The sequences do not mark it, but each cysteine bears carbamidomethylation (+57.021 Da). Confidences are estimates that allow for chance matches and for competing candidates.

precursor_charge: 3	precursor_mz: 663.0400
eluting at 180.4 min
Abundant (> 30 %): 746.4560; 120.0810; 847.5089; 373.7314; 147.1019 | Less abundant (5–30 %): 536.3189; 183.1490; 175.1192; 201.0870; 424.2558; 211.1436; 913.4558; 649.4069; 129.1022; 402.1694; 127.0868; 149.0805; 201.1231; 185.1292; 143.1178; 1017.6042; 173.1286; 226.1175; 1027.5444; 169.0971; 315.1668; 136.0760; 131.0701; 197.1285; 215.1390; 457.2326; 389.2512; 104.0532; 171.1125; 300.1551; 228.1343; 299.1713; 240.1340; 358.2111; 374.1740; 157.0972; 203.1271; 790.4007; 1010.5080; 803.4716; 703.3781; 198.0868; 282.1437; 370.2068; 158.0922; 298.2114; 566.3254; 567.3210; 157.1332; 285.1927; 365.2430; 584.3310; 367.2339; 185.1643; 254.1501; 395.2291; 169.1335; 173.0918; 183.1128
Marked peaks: 175.1192 = y1 +R, 389.2512 = y3 +LT, 536.3189 = y4 +F, 649.4069 = y5 +L, 746.4560 = y6 +P, 373.7314 = y6²⁺, 847.5089 = y7 +T, 424.2558 = y7²⁺, 1017.6042 = y9 +GI, 201.0870 = b2 +EA, 300.1551 = b3 +V, 1027.5444 = b10, 158.0922 = y1-NH3, 282.1437 = b3-H2O, 395.2291 = b4-H2O, 566.3254 = b5-H2O, 1010.5080 = b10-NH3, 173.0918 = a2, 143.1178 = AV-CO internal, 171.1125 = AV internal, 173.1286 = LS-CO internal, 183.1128 = LS-H2O internal, 183.1490 = PL-CO internal, 197.1285 = IT-H2O internal, 201.1231 = LS internal, 211.1436 = PL internal, 215.1390 = IT internal, 285.1927 = LK(carb) internal, 358.2111 = PLF internal, 120.0810 = imm. F
Best candidate: EAVLK(carb)LSDAGITPLFLTR
Assignment confidence: fairly confident
Could also be: (carb)-EAVLKLSDAGITPLFLTR (doubtful)
Modified residues: carbamylation on K5; Intensity explained: 62%; Protein: Collagen alpha-3(VI) chain (COL6A3, P12111); Measured neutral mass: 1986.098 Da

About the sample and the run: Organism: Homo sapiens. Protease: trypsin. The method of fragmentation was HCD.